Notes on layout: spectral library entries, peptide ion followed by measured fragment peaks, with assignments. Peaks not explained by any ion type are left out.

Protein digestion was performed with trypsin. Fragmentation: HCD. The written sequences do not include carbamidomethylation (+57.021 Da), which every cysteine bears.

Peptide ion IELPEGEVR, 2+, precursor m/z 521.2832
84.045 / 12 <immonium E-H2O>
86.097 / 100 <immonium L/I>
102.056 / 9 <immonium E>
158.093 / 3 <y1-NH3>
175.120 / 12 <y1>
201.124 / 10 <int(EV-CO)>
211.107 / 2 <int(EV-H2O)>
215.140 / 16 <a2>
229.119 / 2 <int(EV)>
243.134 / 23 <b2>
274.188 / 4 <y2>
343.678 / 10 <y6^2+>
460.254 / 4 <y4>
589.294 / 3 <y5>
686.349 / 17 <y6>
Est. probability: 99%